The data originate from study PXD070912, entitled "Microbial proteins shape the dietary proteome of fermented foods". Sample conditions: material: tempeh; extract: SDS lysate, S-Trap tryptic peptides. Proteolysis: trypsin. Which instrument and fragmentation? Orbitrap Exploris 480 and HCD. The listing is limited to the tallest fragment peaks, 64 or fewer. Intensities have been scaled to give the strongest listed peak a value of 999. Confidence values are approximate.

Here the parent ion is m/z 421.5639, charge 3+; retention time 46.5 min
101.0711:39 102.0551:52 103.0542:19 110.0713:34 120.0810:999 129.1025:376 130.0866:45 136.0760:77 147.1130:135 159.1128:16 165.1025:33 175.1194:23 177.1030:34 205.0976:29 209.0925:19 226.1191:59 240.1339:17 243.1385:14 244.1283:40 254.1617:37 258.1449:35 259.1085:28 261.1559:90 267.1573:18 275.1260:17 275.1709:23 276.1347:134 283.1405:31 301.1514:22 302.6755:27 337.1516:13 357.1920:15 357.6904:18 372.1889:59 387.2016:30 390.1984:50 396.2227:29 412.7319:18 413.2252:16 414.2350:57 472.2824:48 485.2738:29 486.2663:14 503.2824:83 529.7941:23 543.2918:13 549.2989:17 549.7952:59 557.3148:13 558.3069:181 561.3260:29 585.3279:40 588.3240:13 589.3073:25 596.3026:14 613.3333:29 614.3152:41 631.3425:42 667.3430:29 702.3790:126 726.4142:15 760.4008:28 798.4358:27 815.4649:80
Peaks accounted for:
101.0711 imm Q
102.0551 imm E
120.0810 imm F
129.1025 y1-H2O
130.0866 y1-NH3
147.1130 y1
177.1030 a2
205.0976 b2
243.1385 y4-H2O(2+)
244.1283 y2-NH3
261.1559 y2
301.1514 internal GN(deam)K
372.1889 y3-H2O
390.1984 y3
414.2350 internal GN(deam)KL
472.2824 y8(2+)
485.2738 y4-H2O
503.2824 y4
529.7941 y9(2+)
543.2918 b5-H2O
549.2989 y10-H2O(2+)
549.7952 y10-NH3(2+)
558.3069 y10(2+)
613.3333 y5-H2O
614.3152 y5-NH3
631.3425 y5
702.3790 y6
760.4008 b7
798.4358 y7-NH3
815.4649 y7
Top hit: FGN(deam)KLAQIENK
Match confidence: very strong
Calculated mass: 1261.6667 Da | Intensity explained: 75% | Cleavages seen: 10 of 10 | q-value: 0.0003 | Measured neutral mass: 1261.670 Da | Order not shown by the fragments: none